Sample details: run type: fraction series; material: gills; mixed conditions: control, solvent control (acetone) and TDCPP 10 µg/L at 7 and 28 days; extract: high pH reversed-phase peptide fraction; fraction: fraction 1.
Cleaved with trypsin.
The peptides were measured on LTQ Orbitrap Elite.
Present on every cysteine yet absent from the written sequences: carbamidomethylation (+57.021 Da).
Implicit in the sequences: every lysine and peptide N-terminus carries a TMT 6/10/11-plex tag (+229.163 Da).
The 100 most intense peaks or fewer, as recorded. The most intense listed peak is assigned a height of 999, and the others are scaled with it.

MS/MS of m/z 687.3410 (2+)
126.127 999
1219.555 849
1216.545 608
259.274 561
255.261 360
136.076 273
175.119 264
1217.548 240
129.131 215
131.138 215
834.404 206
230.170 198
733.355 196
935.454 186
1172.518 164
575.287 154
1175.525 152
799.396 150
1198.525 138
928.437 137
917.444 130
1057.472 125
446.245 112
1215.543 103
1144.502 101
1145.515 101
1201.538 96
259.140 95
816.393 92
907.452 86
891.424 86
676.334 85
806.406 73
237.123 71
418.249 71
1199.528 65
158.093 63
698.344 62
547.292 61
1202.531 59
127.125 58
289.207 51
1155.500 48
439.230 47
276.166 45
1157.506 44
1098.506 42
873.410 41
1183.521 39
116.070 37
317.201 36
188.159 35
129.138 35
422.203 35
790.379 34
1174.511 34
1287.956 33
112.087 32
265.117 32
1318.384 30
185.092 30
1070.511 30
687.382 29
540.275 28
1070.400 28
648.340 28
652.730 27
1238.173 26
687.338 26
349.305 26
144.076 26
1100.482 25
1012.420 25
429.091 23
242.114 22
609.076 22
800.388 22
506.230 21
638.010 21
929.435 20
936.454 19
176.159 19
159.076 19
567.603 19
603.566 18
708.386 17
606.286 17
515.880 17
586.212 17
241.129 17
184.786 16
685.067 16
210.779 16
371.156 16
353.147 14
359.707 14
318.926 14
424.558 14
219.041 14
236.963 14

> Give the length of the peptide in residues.
It has 10 residues.

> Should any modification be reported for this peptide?
No, there is none to report.

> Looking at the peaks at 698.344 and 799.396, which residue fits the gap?
The gap comes to 101.052. The residue that fits is threonine (T), residue mass 101.048.

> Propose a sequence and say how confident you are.
SEETGTTYTR [very strong]

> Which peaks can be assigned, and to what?
m/z 175.119: y1
m/z 276.166: y2
m/z 439.230: y3
m/z 540.275: y4
m/z 698.344: y6
m/z 799.396: y7
m/z 928.437: y8
m/z 1057.472: y9
m/z 317.201: b1
m/z 446.245: b2
m/z 575.287: b3
m/z 676.334: b4
m/z 733.355: b5
m/z 834.404: b6
m/z 935.454: b7
m/z 1098.506: b8
m/z 158.093: y1-NH3
m/z 259.140: y2-NH3
m/z 422.203: y3-NH3
m/z 816.393: b6-H2O
m/z 917.444: b7-H2O
m/z 289.207: a1
m/z 418.249: a2
m/z 547.292: a3
m/z 648.340: a4
m/z 806.406: a6
m/z 907.452: a7
m/z 687.338: prec²⁺
m/z 112.087: imm(R-NH3)
m/z 136.076: imm(Y)
m/z 230.170: intact tag
m/z 126.127: tag reporter
m/z 127.125: tag reporter
m/z 129.131: tag reporter
m/z 129.138: tag reporter
m/z 131.138: tag reporter
m/z 929.435: y8+i
m/z 936.454: b7+i

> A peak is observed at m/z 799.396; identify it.
m/z 799.396 represents y7, namely the last 7 residues (TGTTYTR), charge 1+.

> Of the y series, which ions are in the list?
y1, y2, y3, y4, y6, y7, y8 and y9.